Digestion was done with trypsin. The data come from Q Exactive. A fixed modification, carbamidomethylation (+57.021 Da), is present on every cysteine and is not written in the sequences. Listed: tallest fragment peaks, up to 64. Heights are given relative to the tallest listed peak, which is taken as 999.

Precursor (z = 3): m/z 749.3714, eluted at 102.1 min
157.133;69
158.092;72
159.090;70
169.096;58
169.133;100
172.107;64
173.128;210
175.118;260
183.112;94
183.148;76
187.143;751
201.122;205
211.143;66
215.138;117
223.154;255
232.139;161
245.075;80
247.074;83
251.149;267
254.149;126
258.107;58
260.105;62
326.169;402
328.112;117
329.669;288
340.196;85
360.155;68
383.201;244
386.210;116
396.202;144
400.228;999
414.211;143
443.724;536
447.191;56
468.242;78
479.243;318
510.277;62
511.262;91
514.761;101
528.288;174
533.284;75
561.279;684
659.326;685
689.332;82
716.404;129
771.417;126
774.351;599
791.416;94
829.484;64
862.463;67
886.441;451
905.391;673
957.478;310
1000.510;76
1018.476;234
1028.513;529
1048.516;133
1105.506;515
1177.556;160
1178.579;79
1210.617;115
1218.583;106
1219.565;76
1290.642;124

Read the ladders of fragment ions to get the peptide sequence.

The precursor at m/z 749.3714, charge 3+, has a neutral mass of 2245.092 Da.

y series from the C-terminal end, starting value H2O + H+ (19.018):
y1 175.118: +156.100 = R
y2 232.139: +57.021 = G
y4 400.228: +168.089 = a gap that fits A + P (order open)
y5 528.288: +128.060 = Q
y6 659.326: +131.038 = M
y7 774.351: +115.025 = D
y8 905.391: +131.040 = M
y9 1018.476: +113.085 = L/I
y10 1105.506: +87.030 = S
y11 1218.583: +113.077 = L/I
What is left from the last y ion to MH+: 1027.52 = residues not identified by this step

Here is the b series, read from the N-terminus and starting from a proton (1.007):
b2 251.149: +250.142 = a gap that fits H + L/I (order open)
b3 414.211: +163.062 = Y
b4 561.279: +147.068 = F
b6 771.417: +210.138 = a gap that fits L/I + P (order open)
b7 886.441: +115.024 = D
b8 957.478: +71.037 = A
b9 1028.513: +71.035 = A

That gives [gap 250.142]YF[gap 210.138]DAALSLMDMQ[gap 168.089]GR; these steps do not settle the rest. L stands for leucine or isoleucine, which have the same mass.

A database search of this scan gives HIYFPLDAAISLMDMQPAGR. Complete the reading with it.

250.142 Da is HI, whose residues add up to 250.143.
210.138 Da is PL, whose residues add up to 210.137.
168.089 Da is PA, whose residues add up to 168.090.
Whole peptide: calculated 2245.102 Da, measured 2245.092.

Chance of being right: 0.99
Peak identities:
y4	400.228
y6	659.326
b4	561.279
y8	905.391
y7	774.351
b7^2	443.724
b9	1028.513
y10	1105.506
b7	886.441
internal PLD	326.169
b8^2	479.243
b8	957.478
b5^2	329.669
b2	251.149
y1	175.118
a2	223.154
y4-17	383.201
y9	1018.476
internal IS-28	173.128
internal IS	201.122
y5	528.288
y2	232.139
b3-18	396.202
b3	414.211
b6	771.417
b6^2	386.210
b11-18	1210.617
y11	1218.583
b9^2	514.761
internal IS-18	183.112
y5-17	511.262
internal MD	247.074
internal PLDAA	468.242
internal PL-28	183.148
a4	533.284
y1-17	158.092
internal LMD	360.155
internal PL	211.143
internal MQ	260.105
internal PA	169.096
internal DAA	258.107
internal SLMD	447.191